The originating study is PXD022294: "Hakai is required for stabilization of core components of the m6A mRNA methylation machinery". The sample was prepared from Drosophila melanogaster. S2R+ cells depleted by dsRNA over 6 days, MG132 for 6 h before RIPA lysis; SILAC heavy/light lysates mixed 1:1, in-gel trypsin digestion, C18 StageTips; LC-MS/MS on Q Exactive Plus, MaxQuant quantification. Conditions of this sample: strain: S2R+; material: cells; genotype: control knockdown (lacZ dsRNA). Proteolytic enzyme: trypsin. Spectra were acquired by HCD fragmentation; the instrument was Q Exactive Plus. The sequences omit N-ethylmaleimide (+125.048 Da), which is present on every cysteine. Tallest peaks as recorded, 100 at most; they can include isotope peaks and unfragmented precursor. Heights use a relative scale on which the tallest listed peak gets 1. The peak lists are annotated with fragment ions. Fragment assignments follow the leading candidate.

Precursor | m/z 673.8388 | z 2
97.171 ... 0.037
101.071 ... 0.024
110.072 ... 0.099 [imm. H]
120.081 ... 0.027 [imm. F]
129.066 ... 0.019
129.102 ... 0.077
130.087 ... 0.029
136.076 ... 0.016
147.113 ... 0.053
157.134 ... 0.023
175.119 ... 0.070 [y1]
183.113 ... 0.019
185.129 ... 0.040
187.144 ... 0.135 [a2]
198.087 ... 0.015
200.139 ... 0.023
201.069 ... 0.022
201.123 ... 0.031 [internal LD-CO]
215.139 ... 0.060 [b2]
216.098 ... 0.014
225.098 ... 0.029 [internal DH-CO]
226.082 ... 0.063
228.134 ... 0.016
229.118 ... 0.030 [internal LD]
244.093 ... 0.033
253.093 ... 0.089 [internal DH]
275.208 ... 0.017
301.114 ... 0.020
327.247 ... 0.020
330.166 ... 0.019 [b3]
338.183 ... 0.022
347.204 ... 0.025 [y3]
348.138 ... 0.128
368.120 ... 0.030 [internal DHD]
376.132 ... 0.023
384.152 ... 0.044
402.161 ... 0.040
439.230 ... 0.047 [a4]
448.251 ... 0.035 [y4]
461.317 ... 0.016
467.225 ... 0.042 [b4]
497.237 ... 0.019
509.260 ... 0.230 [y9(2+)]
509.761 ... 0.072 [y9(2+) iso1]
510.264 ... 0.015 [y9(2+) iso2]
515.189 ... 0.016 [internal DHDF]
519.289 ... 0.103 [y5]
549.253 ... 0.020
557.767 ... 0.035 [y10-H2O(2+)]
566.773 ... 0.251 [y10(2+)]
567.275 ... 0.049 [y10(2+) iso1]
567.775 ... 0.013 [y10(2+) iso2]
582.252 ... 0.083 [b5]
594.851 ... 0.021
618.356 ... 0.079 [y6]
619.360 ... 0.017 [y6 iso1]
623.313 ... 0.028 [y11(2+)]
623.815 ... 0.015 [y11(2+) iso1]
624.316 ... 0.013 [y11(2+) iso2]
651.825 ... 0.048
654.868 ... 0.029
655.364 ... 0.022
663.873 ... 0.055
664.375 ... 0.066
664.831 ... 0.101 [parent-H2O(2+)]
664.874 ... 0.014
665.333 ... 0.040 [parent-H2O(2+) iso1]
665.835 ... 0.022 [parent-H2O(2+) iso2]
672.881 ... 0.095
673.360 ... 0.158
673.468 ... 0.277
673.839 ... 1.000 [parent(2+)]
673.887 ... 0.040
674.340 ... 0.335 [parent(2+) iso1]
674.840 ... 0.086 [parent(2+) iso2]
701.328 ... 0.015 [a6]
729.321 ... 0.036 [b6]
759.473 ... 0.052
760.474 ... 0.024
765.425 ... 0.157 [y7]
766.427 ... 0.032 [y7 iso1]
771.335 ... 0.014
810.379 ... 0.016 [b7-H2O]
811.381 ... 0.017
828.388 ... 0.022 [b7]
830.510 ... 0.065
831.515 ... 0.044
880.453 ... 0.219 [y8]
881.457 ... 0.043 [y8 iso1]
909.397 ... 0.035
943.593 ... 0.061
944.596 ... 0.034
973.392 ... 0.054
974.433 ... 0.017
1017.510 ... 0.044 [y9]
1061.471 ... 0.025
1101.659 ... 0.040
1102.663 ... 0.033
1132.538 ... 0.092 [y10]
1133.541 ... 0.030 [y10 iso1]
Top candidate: TLDHDFVATATR [99%]
Mods: none | Molecular formula: C58H91N17O20 | Backbone bonds with an ion: 10 of 11 | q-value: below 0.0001 | Neutral mass: 1345.663 Da